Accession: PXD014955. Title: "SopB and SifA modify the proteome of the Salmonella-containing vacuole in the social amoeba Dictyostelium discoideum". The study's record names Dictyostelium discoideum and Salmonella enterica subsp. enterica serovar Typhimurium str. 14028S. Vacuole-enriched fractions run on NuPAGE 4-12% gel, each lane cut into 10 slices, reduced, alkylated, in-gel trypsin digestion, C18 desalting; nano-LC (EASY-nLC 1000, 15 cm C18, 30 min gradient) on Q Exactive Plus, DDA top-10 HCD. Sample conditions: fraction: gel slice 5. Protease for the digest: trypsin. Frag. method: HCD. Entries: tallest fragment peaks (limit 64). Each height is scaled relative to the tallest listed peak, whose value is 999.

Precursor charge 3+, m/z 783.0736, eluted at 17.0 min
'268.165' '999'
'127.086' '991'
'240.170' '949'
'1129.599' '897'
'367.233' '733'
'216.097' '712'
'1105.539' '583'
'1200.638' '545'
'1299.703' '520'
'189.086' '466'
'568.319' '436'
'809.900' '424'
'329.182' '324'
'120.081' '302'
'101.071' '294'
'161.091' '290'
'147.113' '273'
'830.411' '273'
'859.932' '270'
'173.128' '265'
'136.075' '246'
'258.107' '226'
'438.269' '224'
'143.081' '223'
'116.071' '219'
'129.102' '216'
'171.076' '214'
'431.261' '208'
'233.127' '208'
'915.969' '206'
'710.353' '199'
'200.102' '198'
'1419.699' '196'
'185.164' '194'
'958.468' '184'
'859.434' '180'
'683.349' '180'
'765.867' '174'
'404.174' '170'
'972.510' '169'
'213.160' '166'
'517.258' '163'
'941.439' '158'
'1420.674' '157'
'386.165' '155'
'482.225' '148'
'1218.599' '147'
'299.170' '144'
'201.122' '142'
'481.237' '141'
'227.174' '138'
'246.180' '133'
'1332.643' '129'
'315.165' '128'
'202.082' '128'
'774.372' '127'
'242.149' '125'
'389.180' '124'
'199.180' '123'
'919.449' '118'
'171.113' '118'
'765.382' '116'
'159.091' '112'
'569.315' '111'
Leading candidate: STSQLLVAQSNIFQFDHGQVK [confident]
Modifications: none; Chemical formula: C104H163N29O33; Theoretical neutral mass: 2346.1968 Da; Backbone bonds with an ion: 15 of 20
Annotated peaks:
y(1): 147.11
y(2): 246.18
y(4): 431.26
y(5): 568.32
y(6): 683.35
y(7): 830.41
y(8): 958.47
y(9): 1105.54
y(12): 1419.70
y(12)^2+: 710.35
y(13)^2+: 774.37
y(14)^2+: 809.90
y(15)^2+: 859.43
y(16)^2+: 915.97
y(17)^2+: 972.51
b(2): 189.09
b(4): 404.17
b(5): 517.26
y(1)-H2O: 129.10
y(8)-NH3: 941.44
y(13)-H2O^2+: 765.38
y(13)-NH3^2+: 765.87
b(2)-H2O: 171.08
b(3)-H2O: 258.11
b(4)-H2O: 386.17
a(2): 161.09
int VA: 171.11
int LV-CO: 185.16
int LL-CO: 199.18
int AQ: 200.10
int SN: 202.08
int LV: 213.16
int SQ: 216.10
int LL: 227.17
int QL: 242.15
int VAQ: 299.17
int SNI: 315.17
int SQL: 329.18
immonium Q: 101.07
immonium F: 120.08
y(15)^2+ M+1: 859.93